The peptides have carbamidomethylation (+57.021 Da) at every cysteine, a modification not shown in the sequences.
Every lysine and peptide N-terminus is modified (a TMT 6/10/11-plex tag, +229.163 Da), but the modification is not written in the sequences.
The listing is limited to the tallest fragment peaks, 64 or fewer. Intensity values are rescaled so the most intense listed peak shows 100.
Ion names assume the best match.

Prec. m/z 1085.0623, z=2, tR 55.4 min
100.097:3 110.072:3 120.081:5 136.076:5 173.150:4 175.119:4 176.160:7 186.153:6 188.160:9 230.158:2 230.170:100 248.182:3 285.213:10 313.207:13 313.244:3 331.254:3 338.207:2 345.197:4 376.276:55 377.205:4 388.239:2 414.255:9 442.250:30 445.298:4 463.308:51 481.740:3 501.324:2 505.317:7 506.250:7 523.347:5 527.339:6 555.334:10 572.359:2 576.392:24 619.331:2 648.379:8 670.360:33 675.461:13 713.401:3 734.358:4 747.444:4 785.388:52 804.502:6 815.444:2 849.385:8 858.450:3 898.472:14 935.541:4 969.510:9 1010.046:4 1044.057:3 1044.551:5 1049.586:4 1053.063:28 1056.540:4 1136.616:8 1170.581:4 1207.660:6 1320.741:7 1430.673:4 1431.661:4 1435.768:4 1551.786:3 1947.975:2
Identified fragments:
mz,ion
376.276,y(1)
463.308,y(2)
576.392,y(3)
675.461,y(4)
804.502,y(5)
935.541,y(6)
1049.586,y(7)
1136.616,y(8)
1207.660,y(9)
1320.741,y(10)
1435.768,y(11)
377.205,b(1)
506.250,b(2)
619.331,b(3)
734.358,b(4)
849.385,b(5)
445.298,y(2)-H2O
442.250,b(2)-CH4SO
555.334,b(3)-CH4SO
670.360,b(4)-CH4SO
785.388,b(5)-CH4SO
898.472,b(6)-CH4SO
969.510,b(7)-CH4SO
1056.540,b(8)-CH4SO
1170.581,b(9)-CH4SO
1430.673,b(11)-CH4SO
1053.063,p-CH4SO++
230.170,whole tag
ID: M(ox)EIDDLASNMEVISK 99%
Share of listed intensity explained: 75% | Source protein: Myosin-1 (Myh1, Q5SX40) | Position in protein: 1233-1247 | Species: Mus musculus | Order not fixed by the main ion series: none

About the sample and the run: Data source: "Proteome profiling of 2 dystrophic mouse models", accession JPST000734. Organism of origin: Mus musculus. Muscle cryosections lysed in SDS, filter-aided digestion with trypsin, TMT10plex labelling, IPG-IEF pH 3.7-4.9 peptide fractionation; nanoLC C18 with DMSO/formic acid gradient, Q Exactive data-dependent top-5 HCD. Conditions of this sample: strain: C57BL/6 background; material: tibialis anterior muscle; health: mixed: healthy and Duchenne muscular dystrophy models; time: 16 weeks of age; multiplexed genotypes: wild type, mdx, mdx52 (3 mice each); fraction: IEF fraction 19. Protein cleavage by trypsin. Instrument = Q Exactive; fragmentation = HCD.